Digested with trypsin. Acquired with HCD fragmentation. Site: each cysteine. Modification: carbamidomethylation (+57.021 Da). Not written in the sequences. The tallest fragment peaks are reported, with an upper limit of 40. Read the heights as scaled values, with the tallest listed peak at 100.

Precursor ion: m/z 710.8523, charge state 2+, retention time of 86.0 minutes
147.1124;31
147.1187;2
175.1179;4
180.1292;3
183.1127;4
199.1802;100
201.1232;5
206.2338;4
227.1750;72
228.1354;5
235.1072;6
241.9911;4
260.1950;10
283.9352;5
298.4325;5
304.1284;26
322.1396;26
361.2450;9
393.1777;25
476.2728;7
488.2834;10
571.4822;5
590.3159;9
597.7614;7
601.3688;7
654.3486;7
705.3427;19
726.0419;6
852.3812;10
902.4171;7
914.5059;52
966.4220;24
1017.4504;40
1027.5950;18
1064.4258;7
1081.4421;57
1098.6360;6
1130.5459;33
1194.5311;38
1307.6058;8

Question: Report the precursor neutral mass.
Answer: Take the m/z, subtract 1.00728, multiply what remains by 2, and you get 1419.690 Da.

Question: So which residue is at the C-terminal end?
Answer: Lysine, i.e. K.

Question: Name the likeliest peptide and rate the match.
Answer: {"ILLDNM[Oxidation]DNDTLK": 0.99}

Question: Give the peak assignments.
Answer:
147.1124 y_1+
199.1802 a_2+
227.1750 b_2+
260.1950 y_2+
361.2450 y_3+
476.2728 y_4+
590.3159 y_5+
597.7614 y_10++
705.3427 y_6+
852.3812 y_7+
902.4171 y_8-CH4SO+
966.4220 y_8+
1017.4504 y_9-CH4SO+
1064.4258 y_9-NH3+
1081.4421 y_9+
1194.5311 y_10+
1307.6058 y_11+
Likely co-fragmented peptide: ASYAIGQQIGGNLK/2 at m/z 710.38, with b_3+ 322.1396, b_4+ 393.1777, y_5+ 488.2834, y_6+ 601.3688, y_9+ 914.5059, y_10+ 1027.5950